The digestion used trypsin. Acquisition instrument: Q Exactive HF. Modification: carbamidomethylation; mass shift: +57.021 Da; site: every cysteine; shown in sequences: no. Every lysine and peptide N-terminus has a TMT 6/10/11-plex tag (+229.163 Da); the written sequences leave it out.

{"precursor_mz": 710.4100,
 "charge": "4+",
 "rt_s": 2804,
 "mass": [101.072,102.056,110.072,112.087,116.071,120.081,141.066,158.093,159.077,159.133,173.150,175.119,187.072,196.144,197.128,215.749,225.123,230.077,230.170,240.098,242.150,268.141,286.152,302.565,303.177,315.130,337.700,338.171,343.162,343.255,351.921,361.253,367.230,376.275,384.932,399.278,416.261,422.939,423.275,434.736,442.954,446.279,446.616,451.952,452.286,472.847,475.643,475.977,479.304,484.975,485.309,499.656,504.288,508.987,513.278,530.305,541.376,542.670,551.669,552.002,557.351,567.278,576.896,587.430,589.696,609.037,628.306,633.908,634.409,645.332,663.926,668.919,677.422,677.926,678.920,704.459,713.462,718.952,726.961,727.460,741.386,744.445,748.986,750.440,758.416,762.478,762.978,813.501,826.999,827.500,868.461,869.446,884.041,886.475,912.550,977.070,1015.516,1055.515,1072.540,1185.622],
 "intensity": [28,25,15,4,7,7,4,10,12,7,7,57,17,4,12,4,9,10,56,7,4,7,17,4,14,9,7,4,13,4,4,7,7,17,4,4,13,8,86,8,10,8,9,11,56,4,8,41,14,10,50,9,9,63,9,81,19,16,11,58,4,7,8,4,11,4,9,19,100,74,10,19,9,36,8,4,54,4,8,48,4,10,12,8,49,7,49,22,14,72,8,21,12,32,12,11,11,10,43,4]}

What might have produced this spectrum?
  KKHADSVAELGEQIDNLQR, almost certain

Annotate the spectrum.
{"634.409": "b5++", "423.275": "b5+++", "530.305": "y4", "645.332": "y5", "827.500": "b9++", "508.987": "b8+++", "552.002": "b9+++", "175.119": "y1", "230.170": "tag ion", "452.286": "b6+++", "485.309": "b7+++", "762.978": "b8++", "758.416": "y6", "727.460": "b7++", "1072.540": "y9", "677.926": "b6++", "886.475": "y7", "101.072": "immonium Q", "102.056": "immonium E", "869.446": "y7-NH3", "668.919": "b6-H2O++", "541.376": "b3++", "286.152": "y2-NH3", "187.072": "int. AD", "110.072": "immonium H", "303.177": "y2", "343.162": "int. IDN", "416.261": "y3", "159.077": "int. AD-CO", "884.041": "b10++", "912.550": "b11++", "1015.516": "y8", "589.696": "b10+++", "977.070": "b12++", "158.093": "y1-NH3", "1055.515": "y9-NH3", "230.077": "int. DN", "513.278": "y4-NH3", "315.130": "int. GEQ", "628.306": "y5-NH3", "434.736": "y7-H2O++", "868.461": "y7-H2O", "576.896": "b4++", "361.253": "b3+++", "1185.622": "y10", "112.087": "immonium R-NH3", "242.150": "int. QI", "718.952": "b7-NH3++", "741.386": "y6-NH3", "472.847": "b2++", "587.430": "b1", "384.932": "b4+++"}

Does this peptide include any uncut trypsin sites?
It contains 2, located after K1 and K2.